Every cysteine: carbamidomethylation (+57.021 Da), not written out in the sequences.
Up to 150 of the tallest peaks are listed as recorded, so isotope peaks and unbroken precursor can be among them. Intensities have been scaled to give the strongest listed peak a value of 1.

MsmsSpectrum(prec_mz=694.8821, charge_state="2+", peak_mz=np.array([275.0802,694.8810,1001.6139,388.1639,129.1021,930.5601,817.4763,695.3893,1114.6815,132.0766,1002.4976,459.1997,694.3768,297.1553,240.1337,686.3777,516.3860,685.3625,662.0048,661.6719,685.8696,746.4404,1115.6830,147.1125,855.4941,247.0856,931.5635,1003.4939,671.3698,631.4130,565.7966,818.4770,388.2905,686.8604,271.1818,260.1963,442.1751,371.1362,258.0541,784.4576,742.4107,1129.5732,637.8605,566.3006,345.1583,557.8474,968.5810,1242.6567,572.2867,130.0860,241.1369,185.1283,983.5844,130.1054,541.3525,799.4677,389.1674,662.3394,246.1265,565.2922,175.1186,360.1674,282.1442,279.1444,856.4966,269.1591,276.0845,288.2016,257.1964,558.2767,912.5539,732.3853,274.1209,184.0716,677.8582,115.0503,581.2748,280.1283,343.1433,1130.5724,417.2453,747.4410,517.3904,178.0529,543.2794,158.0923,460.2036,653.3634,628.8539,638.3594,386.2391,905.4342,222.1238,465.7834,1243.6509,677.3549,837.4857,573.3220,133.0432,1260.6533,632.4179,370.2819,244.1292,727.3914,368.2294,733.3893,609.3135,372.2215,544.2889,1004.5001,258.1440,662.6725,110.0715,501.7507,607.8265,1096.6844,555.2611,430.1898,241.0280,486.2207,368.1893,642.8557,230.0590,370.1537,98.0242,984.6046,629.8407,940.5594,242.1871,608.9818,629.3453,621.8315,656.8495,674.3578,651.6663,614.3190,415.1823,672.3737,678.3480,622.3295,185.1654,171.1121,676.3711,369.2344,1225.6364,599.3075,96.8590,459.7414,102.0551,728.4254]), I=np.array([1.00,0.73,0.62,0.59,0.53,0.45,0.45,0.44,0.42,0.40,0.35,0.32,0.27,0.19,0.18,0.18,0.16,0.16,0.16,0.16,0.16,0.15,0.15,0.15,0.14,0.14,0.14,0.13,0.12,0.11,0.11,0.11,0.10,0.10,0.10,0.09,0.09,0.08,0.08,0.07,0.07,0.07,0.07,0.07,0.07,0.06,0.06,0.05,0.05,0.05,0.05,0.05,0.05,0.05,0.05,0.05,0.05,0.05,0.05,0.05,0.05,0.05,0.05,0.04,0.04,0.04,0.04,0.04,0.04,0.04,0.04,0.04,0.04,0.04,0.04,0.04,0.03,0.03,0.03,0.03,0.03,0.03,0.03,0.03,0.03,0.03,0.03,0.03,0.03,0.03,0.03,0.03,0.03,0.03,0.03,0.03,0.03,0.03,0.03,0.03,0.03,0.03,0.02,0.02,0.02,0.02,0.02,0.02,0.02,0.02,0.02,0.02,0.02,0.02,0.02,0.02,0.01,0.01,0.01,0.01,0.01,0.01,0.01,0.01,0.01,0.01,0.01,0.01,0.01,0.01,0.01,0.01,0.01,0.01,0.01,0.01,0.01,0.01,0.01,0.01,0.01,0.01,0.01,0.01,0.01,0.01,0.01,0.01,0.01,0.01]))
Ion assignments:
b2: 275.0802
precursor++: 694.8810
b3: 388.1639
y1-H2O: 129.1021
y8: 930.5601
y7: 817.4763
precursor++ isotope: 695.3893
y10: 1114.6815
b4: 459.1997
y4: 516.3860
y6: 746.4404
y10 isotope: 1115.6830
y1: 147.1125
a2: 247.0856
y8 isotope: 931.5635
y5: 631.4130
y7 isotope: 818.4770
y3: 388.2905
y2: 260.1963
b4-NH3: 442.1751
b3-NH3: 371.1362
b2-NH3: 258.0541
b10: 1129.5732
y11++: 637.8605
int CLA: 345.1583
y10++: 557.8474
b11: 1242.6567
b5: 572.2867
y1-NH3: 130.0860
int LA: 185.1283
y9-H2O: 983.5844
y1-H2O isotope: 130.1054
y7-H2O: 799.4677
b3 isotope: 389.1674
int CL-CO: 246.1265
b10++: 565.2922
a3: 360.1674
b2 isotope: 276.0845
int KK: 257.1964
y8-H2O: 912.5539
int CL: 274.1209
b10 isotope: 1130.5724
y6 isotope: 747.4410
y4 isotope: 517.3904
b4 isotope: 460.2036
y11-H2O++: 628.8539
y11++ isotope: 638.3594
y8++: 465.7834
b11 isotope: 1243.6509
immonium C(cam): 133.0432
y5 isotope: 632.4179
y3-H2O: 370.2819
int DK: 244.1292
int DKK: 372.2215
a5: 544.2889
b5-NH3: 555.2611
int ADDK: 430.1898
b3-H2O: 370.1537
y11-NH3++ isotope: 629.8407
y2-H2O: 242.1871
y11-NH3++: 629.3453
b11++: 621.8315
int LADD: 415.1823
b11++ isotope: 622.3295
y6-H2O: 728.4254
First choice: NCLALADDKKLK
Estimated probability: 99%
Formula: C59H105N17O19S; Calculated mass: 1387.7493 Da; Precursor mass error: +0.2 ppm; Explained intensity: 60%; Cleavages seen: 11 of 11; Protein: Core histone macro-H2A.1 (MACROH2A1, O75367); Species: Homo sapiens; Observed mass: 1387.750 Da; Residues whose order the peaks leave open: none

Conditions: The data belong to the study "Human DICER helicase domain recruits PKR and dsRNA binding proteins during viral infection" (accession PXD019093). Material from Homo sapiens was analysed. The study asks how the RNase DICER takes part in the antiviral response of human cells. It maps the DICER interactome by anti-HA immunoprecipitation and mass spectrometry in DICER-knockout HEK293T cells complemented with FLAG-HA-tagged DICER. These cells were mock-infected or infected with Sindbis virus or Semliki forest virus, and anti-MYC immunoprecipitation served as the control. Experimental condition: material: cell lysate; treatment: Sindbis virus (SINV-GFP) infection; extract: anti-HA immunoprecipitation. Measurements were performed with Q Exactive as the instrument.